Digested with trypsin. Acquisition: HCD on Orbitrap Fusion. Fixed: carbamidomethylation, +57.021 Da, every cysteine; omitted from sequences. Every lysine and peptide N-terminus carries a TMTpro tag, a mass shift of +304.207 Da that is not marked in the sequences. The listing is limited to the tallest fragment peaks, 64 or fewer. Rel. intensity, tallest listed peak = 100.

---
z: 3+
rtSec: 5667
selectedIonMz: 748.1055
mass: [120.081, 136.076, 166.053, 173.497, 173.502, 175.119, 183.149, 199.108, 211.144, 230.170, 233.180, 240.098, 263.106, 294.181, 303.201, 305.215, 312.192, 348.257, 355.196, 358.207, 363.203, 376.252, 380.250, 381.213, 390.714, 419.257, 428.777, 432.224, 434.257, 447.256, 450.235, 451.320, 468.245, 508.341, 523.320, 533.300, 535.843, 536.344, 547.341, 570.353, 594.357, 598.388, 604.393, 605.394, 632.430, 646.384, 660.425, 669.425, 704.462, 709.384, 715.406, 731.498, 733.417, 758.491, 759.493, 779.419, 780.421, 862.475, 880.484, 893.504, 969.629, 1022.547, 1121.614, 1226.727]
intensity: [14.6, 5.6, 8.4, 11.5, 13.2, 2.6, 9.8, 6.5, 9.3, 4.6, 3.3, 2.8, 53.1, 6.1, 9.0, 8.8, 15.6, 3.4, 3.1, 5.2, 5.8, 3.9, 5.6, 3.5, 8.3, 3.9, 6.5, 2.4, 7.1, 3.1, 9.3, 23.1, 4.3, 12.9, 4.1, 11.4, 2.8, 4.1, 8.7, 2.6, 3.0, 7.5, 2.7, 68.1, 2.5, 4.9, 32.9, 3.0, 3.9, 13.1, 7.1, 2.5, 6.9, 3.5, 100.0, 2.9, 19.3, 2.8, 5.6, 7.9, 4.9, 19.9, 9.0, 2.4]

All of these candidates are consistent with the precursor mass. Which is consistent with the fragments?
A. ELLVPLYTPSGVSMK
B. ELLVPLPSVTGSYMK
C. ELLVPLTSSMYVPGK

Best fit: C
b and y ions matched: 6 for A, 6 for B and 10 for C.

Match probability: 99%
Explained peaks: {"136.08": "immonium Y", "183.15": "int PL-CO", "211.14": "int PL", "294.18": "int PLT-H2O", "303.20": "y3^2", "305.22": "whole tag", "312.19": "int PLT", "434.26": "b1", "451.32": "y1", "508.34": "y2", "547.34": "b2", "605.39": "y3", "632.43": "a3", "660.43": "b3", "704.46": "y4", "731.50": "a4", "759.49": "b4", "969.63": "b6", "1226.73": "b9-H2O"}